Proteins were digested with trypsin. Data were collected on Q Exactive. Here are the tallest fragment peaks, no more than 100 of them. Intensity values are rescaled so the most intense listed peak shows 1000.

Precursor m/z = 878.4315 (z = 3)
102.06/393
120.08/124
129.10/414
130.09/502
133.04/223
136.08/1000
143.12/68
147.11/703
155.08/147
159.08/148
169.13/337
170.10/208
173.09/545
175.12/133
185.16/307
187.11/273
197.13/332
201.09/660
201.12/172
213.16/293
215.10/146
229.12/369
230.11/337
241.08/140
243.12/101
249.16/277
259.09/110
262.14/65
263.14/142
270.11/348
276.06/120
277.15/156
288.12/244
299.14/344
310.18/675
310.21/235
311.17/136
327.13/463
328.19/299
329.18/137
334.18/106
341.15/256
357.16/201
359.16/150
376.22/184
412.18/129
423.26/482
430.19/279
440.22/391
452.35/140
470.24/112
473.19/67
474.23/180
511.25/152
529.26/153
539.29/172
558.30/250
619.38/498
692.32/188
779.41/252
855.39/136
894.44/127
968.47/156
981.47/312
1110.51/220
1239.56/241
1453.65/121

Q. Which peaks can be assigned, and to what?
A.
147.11	y1
310.18	y2
423.26	y3
619.38	y5
779.41	y6
894.44	y7
981.47	y8
1110.51	y9
1239.56	y10
1453.65	y12
201.09	b2
288.12	b3
359.16	b4
430.19	b5
529.26	b6
692.32	b7
855.39	b8
968.47	b9
129.10	y1-H2O
130.09	y1-NH3
270.11	b3-H2O
341.15	b4-H2O
412.18	b5-H2O
511.25	b6-H2O
173.09	a2
159.08	SA internal
169.13	PV-CO internal
185.16	LV-CO internal
187.11	DV-CO internal
197.13	PV internal
201.12	LD-CO internal
213.16	LV internal
215.10	DV internal
229.12	LD internal
230.11	SAA internal
241.08	EE-H2O internal
249.16	YL-CO internal
259.09	EE internal
263.14	VY internal
276.06	DC(cam) internal
277.15	YL internal
299.14	YY-CO internal
310.21	PVL internal
327.13	YY internal
328.19	VLD internal
329.18	SAAV internal
334.18	AVY internal
357.16	C(cam)PV internal
376.22	YLV internal
440.22	YYL internal
470.24	C(cam)PVL internal
473.19	DVEE internal
539.29	VYYL internal
102.06	immonium E
133.04	immonium C(cam)
136.08	immonium Y

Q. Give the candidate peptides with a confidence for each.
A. AESAAVYYLVLDVEESDC(cam)PVLYK (high, 99%)

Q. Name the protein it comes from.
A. Histidine-rich glycoprotein (hrg, A0A915VF08), residues 64 to 86.

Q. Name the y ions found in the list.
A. y1, y2, y3, y5, y6, y7, y8, y9, y10 and y12.

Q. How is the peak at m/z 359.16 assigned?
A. m/z 359.16 is assigned as b4, that is, the first 4 residues (AESA), charge 1+.

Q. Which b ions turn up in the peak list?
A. b2, b3, b4, b5, b6, b7, b8 and b9.